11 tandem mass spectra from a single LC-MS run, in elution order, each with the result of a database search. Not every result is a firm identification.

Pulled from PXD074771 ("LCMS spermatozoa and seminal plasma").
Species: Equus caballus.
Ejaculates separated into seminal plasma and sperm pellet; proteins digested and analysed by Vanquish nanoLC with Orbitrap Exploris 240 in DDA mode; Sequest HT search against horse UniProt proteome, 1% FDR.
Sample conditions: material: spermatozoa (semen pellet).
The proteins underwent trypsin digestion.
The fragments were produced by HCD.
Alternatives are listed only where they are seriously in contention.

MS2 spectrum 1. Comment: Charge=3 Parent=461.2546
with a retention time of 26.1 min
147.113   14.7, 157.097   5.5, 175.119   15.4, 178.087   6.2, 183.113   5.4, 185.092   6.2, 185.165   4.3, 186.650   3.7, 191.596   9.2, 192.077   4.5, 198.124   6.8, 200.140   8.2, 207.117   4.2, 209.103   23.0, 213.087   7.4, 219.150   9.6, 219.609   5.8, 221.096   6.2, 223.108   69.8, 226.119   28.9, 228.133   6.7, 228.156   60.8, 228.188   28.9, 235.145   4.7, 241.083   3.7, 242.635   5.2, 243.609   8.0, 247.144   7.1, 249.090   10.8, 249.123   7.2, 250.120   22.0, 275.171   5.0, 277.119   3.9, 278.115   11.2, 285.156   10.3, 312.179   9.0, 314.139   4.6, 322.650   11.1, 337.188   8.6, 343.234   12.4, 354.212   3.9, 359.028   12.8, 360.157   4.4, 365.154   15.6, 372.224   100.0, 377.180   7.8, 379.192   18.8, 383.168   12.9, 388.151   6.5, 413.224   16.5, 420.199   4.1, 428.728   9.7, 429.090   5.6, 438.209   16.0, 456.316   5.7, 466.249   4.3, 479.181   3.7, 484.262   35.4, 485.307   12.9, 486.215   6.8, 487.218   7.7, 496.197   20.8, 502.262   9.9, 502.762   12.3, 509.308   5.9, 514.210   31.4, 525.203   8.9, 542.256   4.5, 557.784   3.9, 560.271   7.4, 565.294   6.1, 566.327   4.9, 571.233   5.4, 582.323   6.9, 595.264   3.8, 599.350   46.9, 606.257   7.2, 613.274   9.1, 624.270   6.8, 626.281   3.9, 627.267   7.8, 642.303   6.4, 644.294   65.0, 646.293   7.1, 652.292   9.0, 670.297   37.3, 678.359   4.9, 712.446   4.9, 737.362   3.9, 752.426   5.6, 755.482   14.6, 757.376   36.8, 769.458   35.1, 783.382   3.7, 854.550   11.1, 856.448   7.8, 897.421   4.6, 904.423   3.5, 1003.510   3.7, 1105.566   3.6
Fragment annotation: 147.11 [y1+], 223.11 [a2+], 343.23 [y3+], 456.32 [y4+], 509.31 [y8++], 560.27 [b9-NH3++], 566.33 [y9++], 627.27 [b5+], 755.48 [y6+], 854.55 [y7+]
Match: SYNYVNK(cam)LPVK, probability 0.40
Neutral mass: 1380.742 Da

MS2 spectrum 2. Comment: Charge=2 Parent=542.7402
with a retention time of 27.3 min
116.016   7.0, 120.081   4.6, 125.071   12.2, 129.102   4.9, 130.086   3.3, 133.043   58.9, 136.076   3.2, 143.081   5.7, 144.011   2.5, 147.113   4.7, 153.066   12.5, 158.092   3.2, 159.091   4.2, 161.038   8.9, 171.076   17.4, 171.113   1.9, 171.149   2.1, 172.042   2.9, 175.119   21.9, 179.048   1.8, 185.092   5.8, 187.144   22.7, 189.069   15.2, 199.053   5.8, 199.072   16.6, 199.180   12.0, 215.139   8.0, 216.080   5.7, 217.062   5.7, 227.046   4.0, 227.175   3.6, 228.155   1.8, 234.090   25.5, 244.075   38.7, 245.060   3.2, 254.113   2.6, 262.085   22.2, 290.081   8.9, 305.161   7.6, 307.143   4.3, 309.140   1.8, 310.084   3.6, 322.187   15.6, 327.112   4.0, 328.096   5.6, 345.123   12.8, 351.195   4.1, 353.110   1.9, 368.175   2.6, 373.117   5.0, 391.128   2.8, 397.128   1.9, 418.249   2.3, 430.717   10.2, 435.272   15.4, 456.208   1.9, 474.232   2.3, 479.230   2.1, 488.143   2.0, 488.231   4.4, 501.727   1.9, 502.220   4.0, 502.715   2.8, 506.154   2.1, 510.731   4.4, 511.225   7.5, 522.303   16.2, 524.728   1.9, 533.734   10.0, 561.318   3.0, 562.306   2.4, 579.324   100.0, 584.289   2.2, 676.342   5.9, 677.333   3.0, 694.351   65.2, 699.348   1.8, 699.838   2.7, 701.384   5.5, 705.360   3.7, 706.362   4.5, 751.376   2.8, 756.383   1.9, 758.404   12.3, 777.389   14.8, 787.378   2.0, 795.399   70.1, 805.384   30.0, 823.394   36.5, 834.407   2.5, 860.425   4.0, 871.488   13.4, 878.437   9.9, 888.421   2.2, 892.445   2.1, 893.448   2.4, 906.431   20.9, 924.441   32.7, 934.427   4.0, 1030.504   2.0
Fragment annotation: 120.08 [immonium F], 133.04 [a1+], 158.09 [y1-NH3+], 175.12 [y1+], 234.09 [a2+], 244.08 [b2-H2O+], 262.09 [b2+], 305.16 [y2-NH3+], 322.19 [y2+], 373.12 [b3-H2O+], 391.13 [b3+], 418.25 [y3-NH3+], 435.27 [y3+], 488.14 [b4-H2O+], 506.15 [b4+], 522.30 [y4+], 533.73 [p-H2O++], 561.32 [y5-H2O+], 579.32 [y5+], 676.34 [y6-H2O+], 694.35 [y6+], 805.38 [y7-H2O+], 823.39 [y7+], 906.43 [y8-H2O+], 924.44 [y8+]
Match: C(cam)TT(fo)DGSLFR, probability 0.90
Precursor error: +0.3 ppm
Bonds covered: 8 of 8
Neutral mass: 1083.466 Da

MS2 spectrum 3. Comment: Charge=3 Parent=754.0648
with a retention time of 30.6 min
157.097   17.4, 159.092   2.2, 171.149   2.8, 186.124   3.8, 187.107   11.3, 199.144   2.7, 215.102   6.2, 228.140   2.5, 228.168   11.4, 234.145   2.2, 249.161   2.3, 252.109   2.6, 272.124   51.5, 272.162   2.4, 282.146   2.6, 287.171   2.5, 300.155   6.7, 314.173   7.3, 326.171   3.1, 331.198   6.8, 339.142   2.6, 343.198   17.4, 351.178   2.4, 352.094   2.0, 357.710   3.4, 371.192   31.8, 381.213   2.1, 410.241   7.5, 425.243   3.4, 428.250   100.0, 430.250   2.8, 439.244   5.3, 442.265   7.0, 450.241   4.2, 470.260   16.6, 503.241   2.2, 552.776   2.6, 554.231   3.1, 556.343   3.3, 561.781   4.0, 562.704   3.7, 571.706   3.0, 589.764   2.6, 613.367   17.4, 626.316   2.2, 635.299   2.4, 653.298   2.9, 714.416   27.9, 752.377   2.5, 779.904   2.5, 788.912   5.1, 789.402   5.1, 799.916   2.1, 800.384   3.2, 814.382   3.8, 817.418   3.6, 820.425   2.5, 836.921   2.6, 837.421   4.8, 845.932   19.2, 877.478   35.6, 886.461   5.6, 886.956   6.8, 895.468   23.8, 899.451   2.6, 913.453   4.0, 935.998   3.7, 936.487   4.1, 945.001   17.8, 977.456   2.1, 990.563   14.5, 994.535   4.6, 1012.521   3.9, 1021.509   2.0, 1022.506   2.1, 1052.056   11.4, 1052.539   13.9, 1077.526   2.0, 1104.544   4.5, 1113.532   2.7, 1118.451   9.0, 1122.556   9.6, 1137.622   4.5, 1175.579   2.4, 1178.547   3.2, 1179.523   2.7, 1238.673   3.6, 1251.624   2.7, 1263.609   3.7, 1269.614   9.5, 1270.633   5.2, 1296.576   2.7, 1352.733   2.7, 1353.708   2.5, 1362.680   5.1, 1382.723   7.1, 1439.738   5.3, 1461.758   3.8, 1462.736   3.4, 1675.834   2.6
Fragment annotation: 157.10 [b2+], 171.15 [internal-VV-CO], 186.12 [internal-GK], 187.11 [internal-VD-CO], 199.14 [internal-VV], 215.10 [internal-VD], 234.15 [y2+], 252.11 [internal-GGH], 272.12 [b3+], 282.15 [internal-PPS], 287.17 [internal-TGK], 314.17 [y3-NH3+], 331.20 [y3+], 339.14 [internal-HSN], 343.20 [a4+], 351.18 [internal-VGGH], 357.71 [y7++], 371.19 [b4+], 410.24 [y4-H2O+], 428.25 [y4+], 439.24 [y8++], 442.27 [a5+], 470.26 [b5+], 552.78 [b12-H2O++], 556.34 [y5+], 561.78 [b12++], 613.37 [y6+], 626.32 [b13-H2O++], 714.42 [y7+], 779.90 [y14-H2O++], 788.91 [y14++], 817.42 [y15++], 820.43 [b9+], 836.92 [y16-H2O++], 837.42 [y16-NH3++], 845.93 [y16++], 877.48 [y8+], 886.46 [y17-H2O++], 886.96 [y17-NH3++], 895.47 [y17++], 936.00 [y18-H2O++], 936.49 [y18-NH3++], 945.00 [y18++], 990.56 [y9+], 994.54 [y19++], 1021.51 [b11+], 1022.51 [b11+ isotope], 1052.06 [y20++], 1104.54 [b12-H2O+], 1122.56 [b12+], 1137.62 [y10+], 1238.67 [y11+], 1251.62 [b13-H2O+], 1269.61 [b13+], 1352.73 [y12+], 1382.72 [b14+], 1439.74 [y13+]
Match: GVDVVVGGHSNTFLYTGKPPSK as its M+1 isotope, probability 0.99
Bonds covered: 19 of 21
Neutral mass: 2259.173 Da (M+1 peak)

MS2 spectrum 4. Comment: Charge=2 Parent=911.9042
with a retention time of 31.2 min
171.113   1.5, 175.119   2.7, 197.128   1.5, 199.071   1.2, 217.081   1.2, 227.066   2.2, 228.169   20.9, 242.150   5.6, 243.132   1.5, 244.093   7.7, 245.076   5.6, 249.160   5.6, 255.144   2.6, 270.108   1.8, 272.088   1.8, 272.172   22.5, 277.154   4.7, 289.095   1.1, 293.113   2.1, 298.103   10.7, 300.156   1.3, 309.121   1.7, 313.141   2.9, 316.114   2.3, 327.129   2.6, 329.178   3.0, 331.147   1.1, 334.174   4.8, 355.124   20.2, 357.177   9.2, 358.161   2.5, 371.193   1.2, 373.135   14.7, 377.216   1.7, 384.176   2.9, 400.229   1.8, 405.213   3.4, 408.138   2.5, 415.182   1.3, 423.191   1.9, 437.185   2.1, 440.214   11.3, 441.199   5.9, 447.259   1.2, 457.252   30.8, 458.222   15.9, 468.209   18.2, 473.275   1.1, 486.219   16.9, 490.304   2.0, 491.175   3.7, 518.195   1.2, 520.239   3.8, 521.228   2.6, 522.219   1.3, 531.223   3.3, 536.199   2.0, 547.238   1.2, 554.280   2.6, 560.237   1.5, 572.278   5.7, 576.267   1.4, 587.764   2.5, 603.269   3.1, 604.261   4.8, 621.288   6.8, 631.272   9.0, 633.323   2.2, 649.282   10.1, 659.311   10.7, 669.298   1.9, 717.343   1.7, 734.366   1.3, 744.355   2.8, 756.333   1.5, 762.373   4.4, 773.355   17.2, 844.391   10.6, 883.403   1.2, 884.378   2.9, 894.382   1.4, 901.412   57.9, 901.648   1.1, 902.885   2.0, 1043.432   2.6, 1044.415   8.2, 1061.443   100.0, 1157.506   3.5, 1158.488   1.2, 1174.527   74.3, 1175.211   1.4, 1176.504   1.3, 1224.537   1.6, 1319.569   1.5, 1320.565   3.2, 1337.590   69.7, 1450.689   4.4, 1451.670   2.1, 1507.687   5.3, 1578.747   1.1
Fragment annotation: 171.11 [internal-GL], 175.12 [y1+], 217.08 [a2+], 227.07 [b2-H2O+], 242.15 [internal-AGL], 244.09 [internal-DAG], 245.08 [b2+], 249.16 [internal-LY-CO], 255.14 [y2-NH3+], 272.17 [y2+], 277.15 [internal-LY], 289.10 [internal-C(cam)GA], 298.10 [b3-H2O+], 316.11 [b3+], 334.17 [internal-GLY], 355.12 [b4-H2O+], 357.18 [internal-DAGL], 373.14 [b4+], 400.23 [y3+], 405.21 [internal-AGLY], 437.19 [internal-YLC(cam)], 447.26 [internal-GLYL], 457.25 [y4+], 458.22 [a5+], 468.21 [b5-H2O+], 486.22 [b5+], 522.22 [y10-H2O++], 531.22 [y10++], 572.28 [y5+], 587.76 [y11++], 621.29 [a6+], 631.27 [b6-H2O+], 649.28 [b6+], 659.31 [y6+], 669.30 [y12++], 744.36 [b7-H2O+], 756.33 [y7-NH3+], 762.37 [b7+], 773.36 [y7+], 844.39 [y8+], 883.40 [y9-H2O+], 884.38 [y9-NH3+], 901.41 [y9+], 1043.43 [y10-H2O+], 1044.42 [y10-NH3+], 1061.44 [y10+], 1157.51 [y11-NH3+], 1174.53 [y11+], 1319.57 [y12-H2O+], 1320.57 [y12-NH3+], 1337.59 [y12+], 1507.69 [y14+]
Match: EDAGLYLC(cam)GANSDGQPR, probability 0.75
Neutral mass: 1821.794 Da

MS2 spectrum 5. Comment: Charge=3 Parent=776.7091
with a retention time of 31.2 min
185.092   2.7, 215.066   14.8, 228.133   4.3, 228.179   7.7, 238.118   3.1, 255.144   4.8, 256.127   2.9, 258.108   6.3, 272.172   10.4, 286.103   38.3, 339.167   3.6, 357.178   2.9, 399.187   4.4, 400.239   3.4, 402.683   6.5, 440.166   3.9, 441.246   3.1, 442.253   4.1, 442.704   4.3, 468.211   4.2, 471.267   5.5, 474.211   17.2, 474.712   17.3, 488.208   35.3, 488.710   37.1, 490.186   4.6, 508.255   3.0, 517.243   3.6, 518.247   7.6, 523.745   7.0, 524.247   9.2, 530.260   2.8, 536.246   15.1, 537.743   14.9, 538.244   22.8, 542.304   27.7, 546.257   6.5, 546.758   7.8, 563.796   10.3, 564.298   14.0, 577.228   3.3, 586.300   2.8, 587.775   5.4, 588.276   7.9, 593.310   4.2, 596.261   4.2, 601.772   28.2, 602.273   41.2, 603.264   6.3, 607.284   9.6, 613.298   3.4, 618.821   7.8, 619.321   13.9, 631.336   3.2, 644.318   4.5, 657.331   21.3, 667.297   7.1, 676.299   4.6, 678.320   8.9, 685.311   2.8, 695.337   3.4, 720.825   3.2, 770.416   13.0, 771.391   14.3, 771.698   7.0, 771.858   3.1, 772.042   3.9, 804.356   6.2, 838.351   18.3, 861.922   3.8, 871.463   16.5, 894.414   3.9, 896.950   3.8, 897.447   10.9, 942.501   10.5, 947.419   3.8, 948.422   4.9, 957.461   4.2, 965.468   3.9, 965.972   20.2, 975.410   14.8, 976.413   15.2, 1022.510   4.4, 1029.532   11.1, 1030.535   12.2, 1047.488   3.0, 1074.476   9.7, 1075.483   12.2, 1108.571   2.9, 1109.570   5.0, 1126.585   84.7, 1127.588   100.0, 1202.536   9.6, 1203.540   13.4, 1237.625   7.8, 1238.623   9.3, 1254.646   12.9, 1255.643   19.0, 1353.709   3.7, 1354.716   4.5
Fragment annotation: 185.09 [internal-PS], 215.07 [b2+], 228.13 [internal-VQ], 238.12 [internal-PSA-H2O], 255.14 [y2-NH3+], 256.13 [internal-PSA], 258.11 [a3+], 272.17 [y2+], 286.10 [b3+], 357.18 [internal-PSAT], 399.19 [b4+], 471.27 [y4+], 488.21 [b9++], 488.71 [b9++ isotope], 508.26 [a5+], 536.25 [b5+], 537.74 [b10++], 542.30 [y5+], 563.80 [y11++], 564.30 [y11++ isotope], 601.77 [b11++], 602.27 [b11++ isotope], 607.28 [b6+], 618.82 [y12-H2O++], 657.33 [y6+], 678.32 [b7+], 720.83 [b14-NH3++], 770.42 [y7+], 838.35 [b8+], 871.46 [y8+], 896.95 [y17++], 942.50 [y9+], 947.42 [a9+], 965.47 [y18++], 975.41 [b9+], 976.41 [b9+ isotope], 1029.53 [y10+], 1030.54 [y10+ isotope], 1074.48 [b10+], 1075.48 [b10+ isotope], 1108.57 [y11-H2O+], 1126.59 [y11+], 1127.59 [y11+ isotope], 1202.54 [b11+], 1203.54 [b11+ isotope], 1237.63 [y12-NH3+], 1238.62 [y12-NH3+ isotope], 1254.65 [y12+], 1255.64 [y12+ isotope], 1353.71 [y13+], 1354.72 [y13+ isotope]
Match: (fo)-DAALHAAC(cam)HVQPSATLDAAQPR, probability 0.85
Precursor error: -0.9 ppm
Bonds covered: 18 of 21
Source protein: Superoxide dismutase [Cu-Zn] (SOD3, A0A9L0SUY6)
Protein positions: 112-133
Taxon: Equus caballus
Neutral mass: 2327.105 Da

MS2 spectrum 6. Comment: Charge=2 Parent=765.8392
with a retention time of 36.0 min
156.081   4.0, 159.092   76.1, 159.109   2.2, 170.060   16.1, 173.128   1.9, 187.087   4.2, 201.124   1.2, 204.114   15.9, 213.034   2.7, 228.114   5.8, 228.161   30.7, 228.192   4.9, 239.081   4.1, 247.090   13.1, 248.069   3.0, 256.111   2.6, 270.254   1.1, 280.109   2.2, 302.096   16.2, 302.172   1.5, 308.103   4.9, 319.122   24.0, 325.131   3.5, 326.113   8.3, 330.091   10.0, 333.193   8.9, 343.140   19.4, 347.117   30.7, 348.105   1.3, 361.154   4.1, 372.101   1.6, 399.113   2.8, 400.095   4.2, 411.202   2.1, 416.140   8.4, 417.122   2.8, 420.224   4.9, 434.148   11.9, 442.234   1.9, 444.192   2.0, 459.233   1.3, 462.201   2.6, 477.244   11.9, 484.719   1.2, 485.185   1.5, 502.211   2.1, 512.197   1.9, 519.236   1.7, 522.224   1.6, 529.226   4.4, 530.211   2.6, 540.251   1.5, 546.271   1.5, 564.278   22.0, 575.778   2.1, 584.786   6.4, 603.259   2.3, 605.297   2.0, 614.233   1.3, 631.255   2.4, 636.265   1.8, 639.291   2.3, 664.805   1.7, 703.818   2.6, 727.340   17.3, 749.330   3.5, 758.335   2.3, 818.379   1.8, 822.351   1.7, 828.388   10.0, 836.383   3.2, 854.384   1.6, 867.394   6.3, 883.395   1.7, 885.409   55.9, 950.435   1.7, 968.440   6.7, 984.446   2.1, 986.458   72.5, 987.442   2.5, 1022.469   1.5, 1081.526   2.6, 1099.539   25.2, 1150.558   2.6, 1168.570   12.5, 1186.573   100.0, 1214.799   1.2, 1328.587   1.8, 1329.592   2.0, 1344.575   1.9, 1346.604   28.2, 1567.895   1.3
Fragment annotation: 159.09 [immonium W], 187.09 [y1-H2O+], 302.17 [internal-SLT], 319.12 [a2+], 333.19 [y2+], 347.12 [b2+], 361.15 [internal-C(cam)SL], 416.14 [b3-H2O+], 434.15 [b3+], 459.23 [y4-H2O+], 462.20 [internal-C(cam)SLT], 477.24 [y4+], 529.23 [b4-H2O+], 540.25 [y9-H2O++], 883.40 [y7+], 984.45 [y8+], 1344.58 [y11+]
Match: WC(cam)SLTENYSGKW, probability 0.95
Precursor error: +1.9 ppm
Bonds covered: 7 of 11
Neutral mass: 1529.664 Da

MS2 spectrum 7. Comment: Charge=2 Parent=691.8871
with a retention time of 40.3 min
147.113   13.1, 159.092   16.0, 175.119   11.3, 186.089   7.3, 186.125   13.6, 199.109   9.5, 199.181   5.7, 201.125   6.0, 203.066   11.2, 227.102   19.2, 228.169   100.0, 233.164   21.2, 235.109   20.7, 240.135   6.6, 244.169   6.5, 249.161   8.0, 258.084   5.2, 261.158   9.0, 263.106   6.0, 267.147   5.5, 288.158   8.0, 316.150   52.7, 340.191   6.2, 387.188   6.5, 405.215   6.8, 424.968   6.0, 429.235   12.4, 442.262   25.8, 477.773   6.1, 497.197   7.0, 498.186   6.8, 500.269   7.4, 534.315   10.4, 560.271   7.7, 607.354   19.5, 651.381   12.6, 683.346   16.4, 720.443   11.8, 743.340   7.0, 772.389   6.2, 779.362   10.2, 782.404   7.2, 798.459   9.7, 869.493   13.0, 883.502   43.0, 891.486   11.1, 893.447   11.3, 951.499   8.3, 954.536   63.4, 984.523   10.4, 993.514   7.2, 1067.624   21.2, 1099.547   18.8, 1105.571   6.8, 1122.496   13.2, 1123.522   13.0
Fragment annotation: 147.11 [y1+], 203.07 [b2+], 288.16 [a3+], 316.15 [b3+], 405.22 [y3-NH3+], 429.24 [b4+], 442.26 [y6++], 477.77 [y7++], 500.27 [b5+], 534.32 [y8++], 607.35 [y4+], 720.44 [y5+], 883.50 [y6+], 954.54 [y7+], 1067.62 [y8+]
Match: SDILAYLK(cam)QFK, probability 0.75
Neutral mass: 1381.760 Da

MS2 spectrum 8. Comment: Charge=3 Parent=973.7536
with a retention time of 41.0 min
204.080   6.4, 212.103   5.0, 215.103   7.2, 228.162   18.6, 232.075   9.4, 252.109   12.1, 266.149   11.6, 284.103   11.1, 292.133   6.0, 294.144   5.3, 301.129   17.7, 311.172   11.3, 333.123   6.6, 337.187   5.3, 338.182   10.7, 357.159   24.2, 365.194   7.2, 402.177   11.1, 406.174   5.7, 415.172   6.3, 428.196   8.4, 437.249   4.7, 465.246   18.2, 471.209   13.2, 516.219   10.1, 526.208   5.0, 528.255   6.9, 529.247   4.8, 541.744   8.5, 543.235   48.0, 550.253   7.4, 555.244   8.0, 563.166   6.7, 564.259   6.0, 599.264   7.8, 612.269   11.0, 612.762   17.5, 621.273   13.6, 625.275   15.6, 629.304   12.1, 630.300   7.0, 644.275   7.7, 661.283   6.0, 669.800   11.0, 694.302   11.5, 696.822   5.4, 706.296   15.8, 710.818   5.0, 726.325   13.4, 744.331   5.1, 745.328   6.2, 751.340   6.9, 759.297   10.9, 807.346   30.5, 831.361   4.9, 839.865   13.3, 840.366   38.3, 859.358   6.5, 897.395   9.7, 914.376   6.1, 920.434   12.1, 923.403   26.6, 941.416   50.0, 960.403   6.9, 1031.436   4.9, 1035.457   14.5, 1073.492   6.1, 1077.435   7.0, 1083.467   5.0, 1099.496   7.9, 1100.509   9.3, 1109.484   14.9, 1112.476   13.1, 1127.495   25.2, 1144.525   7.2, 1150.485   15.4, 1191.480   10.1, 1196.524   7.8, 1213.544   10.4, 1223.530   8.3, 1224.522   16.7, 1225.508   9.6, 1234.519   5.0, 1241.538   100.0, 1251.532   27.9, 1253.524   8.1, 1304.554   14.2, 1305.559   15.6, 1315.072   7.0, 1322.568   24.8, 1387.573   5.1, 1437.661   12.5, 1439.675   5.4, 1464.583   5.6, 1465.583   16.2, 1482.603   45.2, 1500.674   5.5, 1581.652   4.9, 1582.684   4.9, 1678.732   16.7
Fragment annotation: 204.08 [internal-C(cam)A-CO], 212.10 [internal-NP], 215.10 [b2+], 232.08 [internal-C(cam)A], 252.11 [internal-HN], 292.13 [y2+], 301.13 [internal-WN], 311.17 [internal-NPV], 333.12 [internal-C(cam)AT], 357.16 [internal-PVC(cam)], 365.19 [internal-HNI], 402.18 [internal-NTW], 406.17 [y3+], 415.17 [internal-YHN], 428.20 [internal-PVC(cam)A], 437.25 [a4+], 465.25 [b4+], 471.21 [b8++], 516.22 [internal-NTWN], 526.21 [y4-NH3+], 528.26 [internal-YHNI], 529.25 [internal-PVC(cam)AT], 543.24 [y4+], 555.24 [b9-H2O++], 612.27 [b10-H2O++], 612.76 [b10-NH3++], 621.27 [b10++], 625.28 [b5+], 644.28 [internal-PVC(cam)ATD], 661.28 [b11-NH3++], 669.80 [b11++], 706.30 [y5+], 710.82 [b12-NH3++], 726.33 [b6+], 807.35 [y6+], 839.87 [y14++], 840.37 [b7+], 920.43 [y7+], 923.40 [b8-H2O+], 941.42 [b8+], 1031.44 [y17-H2O++], 1035.46 [y8+], 1099.50 [a9+], 1109.48 [b9-H2O+], 1127.50 [b9+], 1150.49 [y9+], 1213.54 [a10+], 1223.53 [b10-H2O+], 1224.52 [b10-NH3+], 1241.54 [b10+], 1251.53 [y10+], 1304.55 [y11-H2O+], 1305.56 [y11-H2O+ isotope], 1322.57 [y11+], 1437.66 [b12+], 1464.58 [y12-H2O+], 1465.58 [y12-NH3+], 1482.60 [y12+], 1678.73 [y14+]
Match: DVLHC(cam)TNTWNPVC(cam)ATDDITYHNIC(cam), probability 0.99
Precursor error: -1.1 ppm
Bonds covered: 20 of 23
Source protein: Kazal-like domain-containing protein (LOC106781590, A0A3Q2I1A3)
Protein positions: 124-147
Taxon: Equus caballus
Neutral mass: 2918.239 Da

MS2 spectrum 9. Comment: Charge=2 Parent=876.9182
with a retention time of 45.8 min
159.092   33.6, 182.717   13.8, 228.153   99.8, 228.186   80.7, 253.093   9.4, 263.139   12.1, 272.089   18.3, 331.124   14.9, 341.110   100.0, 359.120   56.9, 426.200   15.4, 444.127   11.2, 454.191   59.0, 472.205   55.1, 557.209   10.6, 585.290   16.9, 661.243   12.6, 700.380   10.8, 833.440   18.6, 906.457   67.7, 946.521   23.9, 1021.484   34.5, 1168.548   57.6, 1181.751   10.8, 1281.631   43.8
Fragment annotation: 272.09 [b2+], 331.12 [a3+], 341.11 [b3-H2O+], 359.12 [b3+], 454.19 [b4-H2O+], 472.21 [b4+], 585.29 [b5+], 906.46 [y9+], 1021.48 [y10+], 1168.55 [y11+], 1281.63 [y12+]
Match: (fo)-ENSLLFDPLSSSSSNK, probability 0.40
Neutral mass: 1751.822 Da

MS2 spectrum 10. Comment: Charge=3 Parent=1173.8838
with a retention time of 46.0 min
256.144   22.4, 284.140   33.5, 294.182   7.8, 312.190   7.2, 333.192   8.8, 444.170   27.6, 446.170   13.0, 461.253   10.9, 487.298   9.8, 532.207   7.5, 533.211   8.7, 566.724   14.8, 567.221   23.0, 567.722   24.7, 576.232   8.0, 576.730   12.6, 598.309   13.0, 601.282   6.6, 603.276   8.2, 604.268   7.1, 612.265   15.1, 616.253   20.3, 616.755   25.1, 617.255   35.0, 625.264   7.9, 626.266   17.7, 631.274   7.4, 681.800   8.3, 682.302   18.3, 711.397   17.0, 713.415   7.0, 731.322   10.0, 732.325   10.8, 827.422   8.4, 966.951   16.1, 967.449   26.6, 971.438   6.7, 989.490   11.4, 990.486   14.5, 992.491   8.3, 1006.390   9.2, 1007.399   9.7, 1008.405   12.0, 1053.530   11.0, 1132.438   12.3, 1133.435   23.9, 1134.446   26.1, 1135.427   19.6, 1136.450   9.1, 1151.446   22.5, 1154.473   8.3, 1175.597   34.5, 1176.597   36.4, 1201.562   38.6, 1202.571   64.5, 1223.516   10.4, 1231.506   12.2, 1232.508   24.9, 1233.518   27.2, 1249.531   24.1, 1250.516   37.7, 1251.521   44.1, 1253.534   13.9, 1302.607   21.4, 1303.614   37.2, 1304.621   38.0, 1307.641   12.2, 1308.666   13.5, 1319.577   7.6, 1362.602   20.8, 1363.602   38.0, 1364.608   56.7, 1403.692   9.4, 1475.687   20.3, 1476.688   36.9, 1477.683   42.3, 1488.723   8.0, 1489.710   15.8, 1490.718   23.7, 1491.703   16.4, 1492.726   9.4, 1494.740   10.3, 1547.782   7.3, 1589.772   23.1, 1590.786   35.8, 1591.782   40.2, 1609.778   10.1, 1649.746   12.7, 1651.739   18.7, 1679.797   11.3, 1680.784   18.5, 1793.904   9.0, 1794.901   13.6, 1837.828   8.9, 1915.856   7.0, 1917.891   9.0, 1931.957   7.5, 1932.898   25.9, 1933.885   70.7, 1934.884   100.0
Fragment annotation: no assignments
Match: no peptide assigned
Neutral mass: 3518.630 Da

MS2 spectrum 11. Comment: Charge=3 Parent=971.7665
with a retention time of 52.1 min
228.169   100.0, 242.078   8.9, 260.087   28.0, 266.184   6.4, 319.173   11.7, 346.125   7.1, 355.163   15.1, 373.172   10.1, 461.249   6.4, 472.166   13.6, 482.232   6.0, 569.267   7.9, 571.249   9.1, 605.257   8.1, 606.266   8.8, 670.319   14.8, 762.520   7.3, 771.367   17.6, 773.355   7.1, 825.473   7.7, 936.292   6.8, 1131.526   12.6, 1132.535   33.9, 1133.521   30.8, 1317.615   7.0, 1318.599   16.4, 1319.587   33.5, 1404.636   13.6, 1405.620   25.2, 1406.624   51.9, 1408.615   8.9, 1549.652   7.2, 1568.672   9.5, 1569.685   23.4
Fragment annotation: 319.17 [y3+], 482.23 [y4+], 569.27 [y5+], 670.32 [y6+], 771.37 [y7+], 1131.53 [y10+], 1132.54 [y10+ isotope], 1317.62 [y11+], 1404.64 [y12+], 1549.65 [y13-H2O+]
Match: RYFDC(cam)TKDGSLYSWC(cam)SLTTSYSGR as its M+3 isotope, probability 0.90
Bonds covered: 8 of 23
Neutral mass: 2912.278 Da (M+3 peak)